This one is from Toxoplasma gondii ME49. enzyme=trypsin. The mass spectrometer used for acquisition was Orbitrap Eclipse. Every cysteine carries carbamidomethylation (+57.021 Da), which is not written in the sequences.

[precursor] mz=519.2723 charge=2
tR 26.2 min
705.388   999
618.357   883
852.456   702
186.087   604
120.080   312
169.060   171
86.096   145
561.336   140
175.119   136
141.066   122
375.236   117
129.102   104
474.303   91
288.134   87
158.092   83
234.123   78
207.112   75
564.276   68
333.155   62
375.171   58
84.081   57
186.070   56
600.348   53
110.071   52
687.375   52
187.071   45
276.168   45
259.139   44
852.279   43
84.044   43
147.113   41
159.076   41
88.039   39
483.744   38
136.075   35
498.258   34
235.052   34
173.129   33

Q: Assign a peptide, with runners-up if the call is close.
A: ANFSGSVVTR
Reliability: confident

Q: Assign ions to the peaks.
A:
y1: 175.119
y2: 276.168
y3: 375.236
y4: 474.303
y5: 561.336
y6: 618.357
y7: 705.388
y8: 852.456
b2: 186.087
b3: 333.155
y2-NH3: 259.139
y6-H2O: 600.348
y7-H2O: 687.375
b2-NH3: 169.060
a2: 158.092
imm(F): 120.080

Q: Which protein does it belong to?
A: Splicing factor U2AF subunit (TGME49_234520, S8ETM1), residues 400 to 409.

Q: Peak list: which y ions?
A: y1, y2, y3, y4, y5, y6, y7 and y8.

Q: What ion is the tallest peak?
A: The peak at m/z 705.388 belongs to y7, i.e. the last 7 residues (SGSVVTR), charge 1+.